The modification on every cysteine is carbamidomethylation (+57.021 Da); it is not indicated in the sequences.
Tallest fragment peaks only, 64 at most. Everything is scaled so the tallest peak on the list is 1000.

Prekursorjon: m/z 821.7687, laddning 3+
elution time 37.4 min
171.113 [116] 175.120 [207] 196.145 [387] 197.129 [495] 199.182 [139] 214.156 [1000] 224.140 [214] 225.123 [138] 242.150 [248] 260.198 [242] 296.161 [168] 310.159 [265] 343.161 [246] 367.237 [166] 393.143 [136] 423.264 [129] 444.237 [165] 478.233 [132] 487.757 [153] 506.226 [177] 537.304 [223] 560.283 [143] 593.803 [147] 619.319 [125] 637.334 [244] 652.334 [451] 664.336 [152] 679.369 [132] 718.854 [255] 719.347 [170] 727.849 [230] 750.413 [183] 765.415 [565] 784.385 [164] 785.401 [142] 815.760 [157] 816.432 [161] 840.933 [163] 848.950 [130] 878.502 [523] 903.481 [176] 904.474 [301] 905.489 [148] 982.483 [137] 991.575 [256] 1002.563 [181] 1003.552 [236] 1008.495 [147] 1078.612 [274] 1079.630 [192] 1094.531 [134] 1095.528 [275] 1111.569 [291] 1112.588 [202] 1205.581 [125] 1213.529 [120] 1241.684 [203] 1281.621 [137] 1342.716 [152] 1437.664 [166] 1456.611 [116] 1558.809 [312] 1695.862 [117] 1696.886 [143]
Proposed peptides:
1. QIAVENIHSETYSLLIDNYIK [firm, 99%]
Monoisotopic mass: 2462.2693 Da
Precursor mass error: +6.1 ppm
Explained intensity: 57%
Cleavage: one end was not made by the enzyme
Stretches of unproven order: Q1-I2, A3-I7, S9-E10, I20-K21
Annotation: 214.156 [a2], 765.415 [y6], 878.502 [y7], 652.334 [y5], 1558.809 [y13], 1111.569 [y19^2], 1078.612 [y9], 991.575 [y8], 242.150 [b2], 343.161 [int. VEN], 637.334 [b6-H2O], 260.198 [y2], 727.849 [b13-H2O^2], 537.304 [y4], 224.140 [b2-H2O], 1241.684 [y10], 750.413 [b7-H2O], 506.226 [int. IDNY], 296.161 [b3-NH3], 444.237 [b8-H2O^2], 784.385 [b14-H2O^2], 840.933 [b15-H2O^2], 815.760 [prec-H2O^3], 487.757 [b9-H2O^2], 1342.716 [y11], 905.489 [b8], 225.123 [b2-NH3], 393.143 [int. DNY], 423.264 [y3], 1205.581 [b11-NH3], 1695.862 [y14], 171.113 [int. AV]

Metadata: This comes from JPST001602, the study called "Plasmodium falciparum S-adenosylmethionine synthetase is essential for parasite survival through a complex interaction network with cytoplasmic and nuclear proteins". Experimental condition: organism: Plasmodium falciparum; strain: NF54; extract: streptavidin pull-down of biotinylated proteins; method: nanoLC-MS/MS Orbitrap Exploris 480 DDA positive mode. Digestion: trypsin. Fragment ions were generated by HCD.